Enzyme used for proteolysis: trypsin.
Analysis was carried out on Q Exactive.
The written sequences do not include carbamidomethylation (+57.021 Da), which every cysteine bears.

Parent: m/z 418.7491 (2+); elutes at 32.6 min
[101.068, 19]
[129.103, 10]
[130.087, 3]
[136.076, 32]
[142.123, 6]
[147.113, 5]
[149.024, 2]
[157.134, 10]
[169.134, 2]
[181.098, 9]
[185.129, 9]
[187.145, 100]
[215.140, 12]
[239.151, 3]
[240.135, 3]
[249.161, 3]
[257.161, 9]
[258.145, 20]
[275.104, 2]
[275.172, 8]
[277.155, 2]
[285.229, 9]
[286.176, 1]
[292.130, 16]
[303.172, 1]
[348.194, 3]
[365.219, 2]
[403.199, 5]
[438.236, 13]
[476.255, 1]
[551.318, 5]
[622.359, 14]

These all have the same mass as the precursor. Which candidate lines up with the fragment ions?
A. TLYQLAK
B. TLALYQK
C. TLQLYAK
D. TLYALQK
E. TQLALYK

TLALYQK (B). b and y ions that find a matching peak: 3 for A, 7 for B, 3 for C, 4 for D and 1 for E.

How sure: 99%
Annotation:
ion	m/z
y1	147.113
y2	275.172
y3	438.236
y4	551.318
y5	622.359
b2	215.140
b3	286.176
y1-H2O	129.103
y1-NH3	130.087
y2-H2O	257.161
y2-NH3	258.145
y5-NH3²⁺	303.172
a2	187.145
internal LA-CO	157.134
internal LA	185.129
internal LY-CO	249.161
internal LY	277.155
internal YQ	292.130
internal ALY	348.194
internal ALYQ	476.255
imm. Y	136.076